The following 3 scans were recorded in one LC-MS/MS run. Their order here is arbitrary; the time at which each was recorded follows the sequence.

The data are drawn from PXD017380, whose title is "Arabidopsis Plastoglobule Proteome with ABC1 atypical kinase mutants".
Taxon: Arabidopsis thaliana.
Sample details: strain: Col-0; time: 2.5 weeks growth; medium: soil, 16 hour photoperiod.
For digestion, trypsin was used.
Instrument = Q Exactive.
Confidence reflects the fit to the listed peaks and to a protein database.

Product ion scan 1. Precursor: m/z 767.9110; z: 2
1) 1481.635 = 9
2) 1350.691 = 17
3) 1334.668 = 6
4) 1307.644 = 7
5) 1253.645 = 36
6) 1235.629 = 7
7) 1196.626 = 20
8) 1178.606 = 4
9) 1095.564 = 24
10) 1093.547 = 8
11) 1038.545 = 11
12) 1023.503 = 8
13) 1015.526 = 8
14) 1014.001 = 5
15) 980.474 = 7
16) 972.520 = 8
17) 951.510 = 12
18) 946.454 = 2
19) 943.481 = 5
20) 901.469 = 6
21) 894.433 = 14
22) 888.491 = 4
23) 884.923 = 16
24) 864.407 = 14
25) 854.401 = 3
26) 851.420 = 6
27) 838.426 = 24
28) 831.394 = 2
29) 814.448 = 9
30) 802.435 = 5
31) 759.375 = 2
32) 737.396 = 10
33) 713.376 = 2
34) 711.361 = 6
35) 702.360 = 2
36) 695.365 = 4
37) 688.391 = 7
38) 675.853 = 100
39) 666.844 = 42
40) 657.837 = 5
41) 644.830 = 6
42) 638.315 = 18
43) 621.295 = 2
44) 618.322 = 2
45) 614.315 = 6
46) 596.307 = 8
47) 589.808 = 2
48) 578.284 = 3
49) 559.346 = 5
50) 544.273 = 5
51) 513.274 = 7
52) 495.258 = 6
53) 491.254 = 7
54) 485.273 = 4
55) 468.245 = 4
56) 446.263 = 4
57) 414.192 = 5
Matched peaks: [(491.254, "y4"), (638.315, "y5 +F"), (737.396, "y6 +V"), (838.426, "y7 +T"), (951.510, "y8 +L"), (1038.545, "y9 +S"), (1095.564, "y10 +G"), (1196.626, "y11 +T"), (1253.645, "y12 +G"), (1350.691, "y13 +P"), (675.853, "y13++"), (711.361, "y14++ +A"), (621.295, "y5-NH3"), (1178.606, "y11-H2O"), (589.808, "y11-H2O++"), (1235.629, "y12-H2O"), (618.322, "y12-H2O++"), (666.844, "y13-H2O++"), (702.360, "y14-H2O++")]
Interpretation: LAPGTGSLTVFTNEK
Probability correct: 99%
RT (min): 33.3

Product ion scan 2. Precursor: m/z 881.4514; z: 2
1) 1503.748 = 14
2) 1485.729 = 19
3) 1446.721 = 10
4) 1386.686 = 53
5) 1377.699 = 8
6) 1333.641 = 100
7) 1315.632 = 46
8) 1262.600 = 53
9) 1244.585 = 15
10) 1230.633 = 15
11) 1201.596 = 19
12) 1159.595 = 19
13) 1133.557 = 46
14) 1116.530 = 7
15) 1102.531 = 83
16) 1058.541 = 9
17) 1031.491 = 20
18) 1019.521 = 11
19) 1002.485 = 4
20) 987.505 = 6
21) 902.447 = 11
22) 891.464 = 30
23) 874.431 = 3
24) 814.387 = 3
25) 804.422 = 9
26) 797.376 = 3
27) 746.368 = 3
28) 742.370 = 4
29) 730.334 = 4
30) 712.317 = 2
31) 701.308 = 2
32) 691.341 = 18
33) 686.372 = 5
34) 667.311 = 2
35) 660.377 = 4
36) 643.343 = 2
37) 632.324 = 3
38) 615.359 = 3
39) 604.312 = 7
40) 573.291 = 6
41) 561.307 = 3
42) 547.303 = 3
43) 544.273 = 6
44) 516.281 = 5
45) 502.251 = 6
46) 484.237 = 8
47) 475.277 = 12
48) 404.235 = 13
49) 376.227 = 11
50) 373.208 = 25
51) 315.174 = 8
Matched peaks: [(373.208, "y3 +PEK"), (502.251, "y4 +E"), (573.291, "y5 +A"), (686.372, "y6 +L"), (902.447, "y8 +TD"), (1031.491, "y9 +E"), (1102.531, "y10 +A"), (1201.596, "y11 +V"), (1315.632, "y12 +N"), (1386.686, "y13 +A"), (1485.729, "y14 +V"), (376.227, "b3 +IYV"), (561.307, "b5 +AN"), (660.377, "b6 +V"), (484.237, "y4-H2O"), (544.273, "b5-NH3"), (643.343, "b6-NH3")]
Interpretation: IYVANVAETDLAEPEK
Probability correct: 99%
Apparently also in the isolation window: VSAGLAENQSLSEAWAK, 2+, precursor 880.94. Ions: y5 604.312, y6 691.341, b8 742.370, y7 804.422, y8 891.464, y9 1019.521, y10 1133.557, y11 1262.600, y12 1333.641, y13 1446.721, y14 1503.748
RT (min): 33.1

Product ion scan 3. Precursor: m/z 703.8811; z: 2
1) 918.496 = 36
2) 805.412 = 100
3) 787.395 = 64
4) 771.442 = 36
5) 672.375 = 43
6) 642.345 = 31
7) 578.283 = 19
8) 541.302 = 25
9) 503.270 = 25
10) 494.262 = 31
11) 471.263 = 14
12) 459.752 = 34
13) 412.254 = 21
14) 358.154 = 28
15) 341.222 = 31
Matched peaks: [(341.222, "b3 +VQL"), (412.254, "b4 +A"), (541.302, "b5 +E"), (642.345, "b6 +T"), (805.412, "b7 +Y"), (918.496, "b8 +L"), (471.263, "y5-H2O"), (787.395, "b7-H2O")]
Interpretation: VQLAETYLSQAAL
Probability correct: 99%
RT (min): 40.1